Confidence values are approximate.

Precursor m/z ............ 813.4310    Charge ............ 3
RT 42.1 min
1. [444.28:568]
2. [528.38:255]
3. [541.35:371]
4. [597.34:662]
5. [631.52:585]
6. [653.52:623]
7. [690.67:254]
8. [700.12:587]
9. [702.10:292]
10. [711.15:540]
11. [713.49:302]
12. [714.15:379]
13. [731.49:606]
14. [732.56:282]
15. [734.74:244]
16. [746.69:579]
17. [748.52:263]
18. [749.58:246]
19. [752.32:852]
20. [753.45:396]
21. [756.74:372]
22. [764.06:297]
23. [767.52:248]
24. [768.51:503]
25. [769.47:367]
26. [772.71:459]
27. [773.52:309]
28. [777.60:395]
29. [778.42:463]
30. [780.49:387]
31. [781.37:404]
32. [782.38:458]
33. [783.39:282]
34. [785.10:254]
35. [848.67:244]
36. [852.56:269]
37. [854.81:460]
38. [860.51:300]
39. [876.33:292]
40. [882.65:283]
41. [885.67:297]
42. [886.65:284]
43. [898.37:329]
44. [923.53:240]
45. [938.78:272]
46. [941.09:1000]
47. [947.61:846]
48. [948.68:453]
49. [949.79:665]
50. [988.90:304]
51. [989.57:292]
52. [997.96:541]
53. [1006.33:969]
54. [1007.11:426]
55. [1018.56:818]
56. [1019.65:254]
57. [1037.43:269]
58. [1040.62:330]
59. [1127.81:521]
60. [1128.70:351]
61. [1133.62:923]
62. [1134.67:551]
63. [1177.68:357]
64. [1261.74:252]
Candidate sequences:
1) AIDKLQEELHKDASESVTPVTK | 99%
Monoisotopic mass: 2437.2700 Da; Intensity explained: 51%; Backbone bonds with an ion: 13 of 21; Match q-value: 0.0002; Protein's organism: Saccharomyces cerevisiae; Measured neutral mass: 2437.271 Da; Residues whose order the peaks leave open: A1-I2, D3-K4, S16-T18, P19-K22
Matched peaks:
1. [444.28:568] y4
2. [528.38:255] y5-NH3
3. [541.35:371] b5
4. [597.34:662] none
5. [631.52:585] y12++
6. [653.52:623] b11++
7. [690.67:254] none
8. [700.12:587] y13++
9. [702.10:292] b12-H2O++
10. [711.15:540] b12++
11. [713.49:302] none
12. [714.15:379] none
13. [731.49:606] y7
14. [732.56:282] y7 iso1
15. [734.74:244] none
16. [746.69:579] b13++
17. [748.52:263] none
18. [749.58:246] none
19. [752.32:852] none
20. [753.45:396] none
21. [756.74:372] y14++
22. [764.06:297] none
23. [767.52:248] none
24. [768.51:503] none
25. [769.47:367] none
26. [772.71:459] none
27. [773.52:309] none
28. [777.60:395] none
29. [778.42:463] none
30. [780.49:387] b7-H2O
31. [781.37:404] none
32. [782.38:458] none
33. [783.39:282] none
34. [785.10:254] none
35. [848.67:244] none
36. [852.56:269] none
37. [854.81:460] b15++
38. [860.51:300] y8
39. [876.33:292] none
40. [882.65:283] none
41. [885.67:297] y16++
42. [886.65:284] none
43. [898.37:329] none
44. [923.53:240] none
45. [938.78:272] none
46. [941.09:1000] none
47. [947.61:846] y9 or b17++
48. [948.68:453] none
49. [949.79:665] y17++
50. [988.90:304] none
51. [989.57:292] none
52. [997.96:541] b18++
53. [1006.33:969] y18++
54. [1007.11:426] none
55. [1018.56:818] y10
56. [1019.65:254] y10 iso1
57. [1037.43:269] none
58. [1040.62:330] b9
59. [1127.81:521] y20++
60. [1128.70:351] none
61. [1133.62:923] y11
62. [1134.67:551] y11 iso1
63. [1177.68:357] b10
64. [1261.74:252] y12

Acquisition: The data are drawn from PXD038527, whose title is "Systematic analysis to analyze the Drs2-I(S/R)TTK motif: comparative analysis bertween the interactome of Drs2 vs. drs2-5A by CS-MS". The specimen is from Saccharomyces cerevisiae. The proteins had been digested by trypsin. Setup: LTQ Orbitrap Velos, CID. The fragment scans are low resolution (about ±0.5 m/z).